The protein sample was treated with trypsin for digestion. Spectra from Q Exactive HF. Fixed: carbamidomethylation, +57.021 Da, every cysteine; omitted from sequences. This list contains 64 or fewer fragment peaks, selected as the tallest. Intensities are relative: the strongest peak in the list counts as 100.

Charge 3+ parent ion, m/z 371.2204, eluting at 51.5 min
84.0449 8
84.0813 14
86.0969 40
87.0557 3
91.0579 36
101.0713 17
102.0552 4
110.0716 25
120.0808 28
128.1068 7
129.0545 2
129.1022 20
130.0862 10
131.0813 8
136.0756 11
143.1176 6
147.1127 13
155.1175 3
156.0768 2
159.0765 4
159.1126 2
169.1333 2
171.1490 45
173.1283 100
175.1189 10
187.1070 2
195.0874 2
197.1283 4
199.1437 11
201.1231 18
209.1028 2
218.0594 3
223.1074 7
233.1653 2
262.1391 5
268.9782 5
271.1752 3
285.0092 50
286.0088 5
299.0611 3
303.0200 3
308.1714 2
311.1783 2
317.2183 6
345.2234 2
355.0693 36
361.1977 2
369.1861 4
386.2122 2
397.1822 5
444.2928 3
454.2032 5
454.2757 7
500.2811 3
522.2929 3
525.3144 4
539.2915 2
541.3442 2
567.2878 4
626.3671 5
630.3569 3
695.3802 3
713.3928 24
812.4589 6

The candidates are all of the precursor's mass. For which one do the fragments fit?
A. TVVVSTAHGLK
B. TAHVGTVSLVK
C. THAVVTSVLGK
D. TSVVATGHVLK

A = TVVVSTAHGLK. Matching the b and y ions to the spectrum gives 9 for A, 2 for B, 3 for C and 1 for D.

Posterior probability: 99%
Peak labels: {"84.0813": "K-NH3 immonium", "86.0969": "L/I immonium", "110.0716": "H immonium", "129.1022": "y1-H2O+", "130.0862": "y1-NH3+", "147.1127": "y1+", "159.1126": "y3++", "173.1283": "a2+", "201.1231": "b2+", "308.1714": "internal HGL", "317.2183": "y3+", "397.1822": "internal STAH", "454.2757": "y4+", "525.3144": "y5+", "626.3671": "y6+", "695.3802": "y7-H2O+", "713.3928": "y7+", "812.4589": "y8+"}